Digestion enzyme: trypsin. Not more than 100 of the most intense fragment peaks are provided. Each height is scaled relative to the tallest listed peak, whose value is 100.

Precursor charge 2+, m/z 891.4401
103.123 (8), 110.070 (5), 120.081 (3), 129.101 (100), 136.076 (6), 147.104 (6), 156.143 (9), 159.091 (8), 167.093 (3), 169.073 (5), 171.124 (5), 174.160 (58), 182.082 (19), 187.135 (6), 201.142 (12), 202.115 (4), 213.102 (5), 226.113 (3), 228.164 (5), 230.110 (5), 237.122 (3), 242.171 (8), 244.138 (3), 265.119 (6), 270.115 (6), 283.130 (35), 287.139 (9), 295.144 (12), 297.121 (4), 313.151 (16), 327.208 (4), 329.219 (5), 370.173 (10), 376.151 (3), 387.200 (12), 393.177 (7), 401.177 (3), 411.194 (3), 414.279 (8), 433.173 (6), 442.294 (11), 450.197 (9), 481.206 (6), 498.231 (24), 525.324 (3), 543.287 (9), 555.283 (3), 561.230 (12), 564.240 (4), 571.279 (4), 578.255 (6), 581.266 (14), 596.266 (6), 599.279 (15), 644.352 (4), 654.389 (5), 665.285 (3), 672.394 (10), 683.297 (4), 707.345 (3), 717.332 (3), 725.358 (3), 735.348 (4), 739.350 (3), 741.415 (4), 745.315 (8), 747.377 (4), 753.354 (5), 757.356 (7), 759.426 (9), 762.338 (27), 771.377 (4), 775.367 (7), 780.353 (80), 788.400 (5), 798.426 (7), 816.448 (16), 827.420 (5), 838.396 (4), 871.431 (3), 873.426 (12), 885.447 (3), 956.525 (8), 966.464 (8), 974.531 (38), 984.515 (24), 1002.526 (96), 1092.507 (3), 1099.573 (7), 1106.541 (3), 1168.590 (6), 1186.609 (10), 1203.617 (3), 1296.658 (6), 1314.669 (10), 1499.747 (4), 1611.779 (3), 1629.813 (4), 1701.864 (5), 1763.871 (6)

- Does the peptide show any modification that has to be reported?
  No.

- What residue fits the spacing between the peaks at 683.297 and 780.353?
  Subtraction gives 97.056, which matches the residue mass of proline (P) (97.053).

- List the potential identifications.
  KVTITESGWPSQGQTY
Match confidence: confident, 99%

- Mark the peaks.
  y1 182.08
y2 283.13
y3 411.19
y5 596.27
y6 683.30
y7 780.35
b3 329.22
b6 672.39
b7 759.43
b8 816.45
b9 1002.53
b10 1099.57
b11 1186.61
b12 1314.67
b14 1499.75
y2-H2O 265.12
y3-H2O 393.18
y4-H2O 450.20
y5-H2O 578.26
y6-H2O 665.29
y7-H2O 762.34
b6-H2O 654.39
b7-H2O 741.42
b8-H2O 798.43
b9-H2O 984.52
b11-H2O 1168.59
b12-H2O 1296.66
a9 974.53
PSQ internal 313.15
PSQG internal 370.17
SQGQ internal 401.18
PSQGQ internal 498.23
PSQGQT internal 599.28
immonium Y 136.08
immonium W 159.09